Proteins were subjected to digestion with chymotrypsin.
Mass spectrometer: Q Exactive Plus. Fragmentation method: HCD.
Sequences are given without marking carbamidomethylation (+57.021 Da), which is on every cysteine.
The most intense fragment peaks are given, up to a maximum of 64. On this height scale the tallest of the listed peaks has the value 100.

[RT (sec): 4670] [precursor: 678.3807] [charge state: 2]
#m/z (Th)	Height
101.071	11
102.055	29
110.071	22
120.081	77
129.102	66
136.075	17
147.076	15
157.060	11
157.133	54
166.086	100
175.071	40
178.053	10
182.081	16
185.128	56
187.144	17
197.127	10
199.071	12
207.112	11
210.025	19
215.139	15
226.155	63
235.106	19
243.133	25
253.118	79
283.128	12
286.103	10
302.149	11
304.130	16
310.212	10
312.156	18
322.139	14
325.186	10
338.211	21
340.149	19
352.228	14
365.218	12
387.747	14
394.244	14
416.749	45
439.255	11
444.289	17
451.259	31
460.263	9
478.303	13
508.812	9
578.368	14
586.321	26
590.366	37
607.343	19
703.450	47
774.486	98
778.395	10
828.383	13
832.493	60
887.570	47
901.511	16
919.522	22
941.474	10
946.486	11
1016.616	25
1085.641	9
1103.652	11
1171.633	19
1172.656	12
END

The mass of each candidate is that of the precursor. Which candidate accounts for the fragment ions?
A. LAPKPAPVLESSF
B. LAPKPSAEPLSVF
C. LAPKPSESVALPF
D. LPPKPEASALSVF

A

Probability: 99%
Assignments: 166.086 y(1), 253.118 y(2), 340.149 y(3), 778.395 y(7), 946.486 y(9), 1171.633 y(11), 586.321 y(11)++, 185.128 b(2), 578.368 b(6), 338.211 b(7)++, 774.486 b(8), 387.747 b(8)++, 887.570 b(9), 444.289 b(9)++, 1016.616 b(10), 508.812 b(10)++, 1103.652 b(11), 235.106 y(2)-H2O, 322.139 y(3)-H2O, 1085.641 b(11)-H2O, 1172.656 b(12)-H2O, 157.133 a(2), 147.076 int. SS-CO, 157.060 int. SS-H2O, 175.071 int. SS, 197.127 int. PV, 215.139 int. LE-CO, 226.155 int. PK, 243.133 int. LE, 310.212 int. PVL, 365.218 int. PAPV, 394.244 int. APKP, 439.255 int. PVLE, 478.303 int. PAPVL, 590.366 int. PKPAPV, 607.343 int. PAPVLE, 102.055 imm(E), 120.081 imm(F)